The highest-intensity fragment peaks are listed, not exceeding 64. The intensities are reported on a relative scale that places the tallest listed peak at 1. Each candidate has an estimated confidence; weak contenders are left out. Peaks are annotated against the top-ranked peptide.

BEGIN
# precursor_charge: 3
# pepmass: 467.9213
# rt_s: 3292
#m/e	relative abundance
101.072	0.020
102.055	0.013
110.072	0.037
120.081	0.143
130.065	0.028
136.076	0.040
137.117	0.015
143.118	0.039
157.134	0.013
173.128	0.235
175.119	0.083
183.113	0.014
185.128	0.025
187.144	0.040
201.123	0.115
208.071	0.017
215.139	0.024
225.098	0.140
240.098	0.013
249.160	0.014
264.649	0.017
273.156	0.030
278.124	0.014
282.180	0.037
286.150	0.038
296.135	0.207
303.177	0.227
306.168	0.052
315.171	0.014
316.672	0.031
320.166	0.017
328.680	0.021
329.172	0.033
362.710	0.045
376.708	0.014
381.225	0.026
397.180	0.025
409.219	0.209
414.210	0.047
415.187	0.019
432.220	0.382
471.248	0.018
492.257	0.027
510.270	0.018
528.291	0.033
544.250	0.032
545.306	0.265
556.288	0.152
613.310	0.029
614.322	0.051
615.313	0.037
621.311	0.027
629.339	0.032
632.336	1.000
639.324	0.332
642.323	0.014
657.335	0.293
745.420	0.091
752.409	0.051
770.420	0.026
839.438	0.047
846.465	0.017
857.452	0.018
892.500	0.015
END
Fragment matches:
y1: 175.12
y2: 303.18
y3: 432.22
y4: 545.31
y4(2+): 273.16
y5: 632.34
y5(2+): 316.67
y6: 745.42
y7: 846.47
b2: 225.10
b3: 296.14
b4: 409.22
b5: 556.29
b6: 657.34
b6(2+): 329.17
b7: 770.42
b8: 857.45
b11(2+): 614.32
y2-17: 286.15
y3-18: 414.21
y5-17: 615.31
b3-18: 278.12
b6-18: 639.32
b6-18(2+): 320.17
b7-18: 752.41
b7-18(2+): 376.71
b8-18: 839.44
a4: 381.23
a5: 528.29
a6: 629.34
AI-28 internal: 157.13
IS-28 internal: 173.13
IS-18 internal: 183.11
AI internal: 185.13
TI-28 internal: 187.14
IS internal: 201.12
TI internal: 215.14
immonium Q: 101.07
immonium E: 102.06
immonium H: 110.07
immonium F: 120.08
Best candidate: SHAIFTISLEQR
Est. probability: 0.65
Also possible: SHAIFTISIEQR 0.30
The sequence fits with Ile and with Leu.
Observed mass: 1400.742 Da

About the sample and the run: Derived from Homo sapiens. Conditions of this sample: strain: Jurkat; extract: K-GG peptide immunoprecipitation; method: SILAC triple labelling (light/medium/heavy), basic reversed-phase fractionation; fraction: basic reversed-phase fraction 1. Protein digestion was performed with trypsin. Fragmentation method: HCD.